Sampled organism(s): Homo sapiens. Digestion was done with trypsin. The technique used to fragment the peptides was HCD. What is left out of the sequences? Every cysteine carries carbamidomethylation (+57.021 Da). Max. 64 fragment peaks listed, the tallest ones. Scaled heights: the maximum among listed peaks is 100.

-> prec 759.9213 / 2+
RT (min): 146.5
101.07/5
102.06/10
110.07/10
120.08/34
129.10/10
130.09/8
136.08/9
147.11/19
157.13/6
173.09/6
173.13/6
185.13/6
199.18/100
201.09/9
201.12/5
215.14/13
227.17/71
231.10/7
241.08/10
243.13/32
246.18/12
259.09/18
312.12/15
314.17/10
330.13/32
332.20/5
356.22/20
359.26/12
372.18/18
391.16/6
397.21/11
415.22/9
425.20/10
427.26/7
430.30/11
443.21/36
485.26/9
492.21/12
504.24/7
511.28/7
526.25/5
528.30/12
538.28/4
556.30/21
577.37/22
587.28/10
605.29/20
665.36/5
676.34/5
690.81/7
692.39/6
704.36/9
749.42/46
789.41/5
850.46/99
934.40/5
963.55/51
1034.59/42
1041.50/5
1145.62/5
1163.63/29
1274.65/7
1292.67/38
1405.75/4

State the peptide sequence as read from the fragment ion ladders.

Precursor m/z 759.9213 at 2+ works out to 1517.828 Da neutral mass.

Beginning at water plus a proton (19.018), read the y ions from the C-terminus:
y1 147.11: +128.09 = K
y2 246.18: +99.07 = V
y3 359.26: +113.08 = L/I
y4 430.30: +71.04 = A
y5 577.37: +147.07 = F
y6 692.39: +115.02 = D
y7 749.42: +57.03 = G
y8 850.46: +101.04 = T
y9 963.55: +113.09 = L/I
y10 1034.59: +71.04 = A
y11 1163.63: +129.04 = E
y12 1292.67: +129.04 = E
y13 1405.75: +113.08 = L/I
What remains between the final y ion and the whole peptide (MH+)? 113.09 = L/I

b ions, from the N-terminus, starting at a proton (1.007):
b2 227.17: +226.16 = perhaps L/I + L/I
b3 356.22: +129.05 = E
b4 485.26: +129.04 = E
b5 556.30: +71.04 = A

The matched peptide is ILEEAITGDFALVK, calculated mass 1517.834 Da. These steps cannot tell L from I.

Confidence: high, 99%
Fragment assignments:
immonium E 102.06
immonium F 120.08
y1-18 129.10
y1-17 130.09
y1 147.11
internal AI-28 157.13
internal EA-28 173.09
internal AI 185.13
a2 199.18
internal EA 201.09
internal IT 215.14
b2 227.17
internal EE-28 231.10
internal EE-18 241.08
internal LE 243.13
y2 246.18
internal EE 259.09
internal EEA-18 312.12
internal EAI 314.17
internal EEA 330.13
internal FAL 332.20
b3 356.22
y3 359.26
internal LEE 372.18
internal GDFA 391.16
internal EAIT 415.22
y4 430.30
internal LEEA 443.21
b4 485.26
a5 528.30
b5-18 538.28
b5 556.30
y5 577.37
y6 692.39
y7 749.42
y8 850.46
y9 963.55
y10 1034.59
y11-18 1145.62
y11 1163.63
y12-18 1274.65
y12 1292.67
y13 1405.75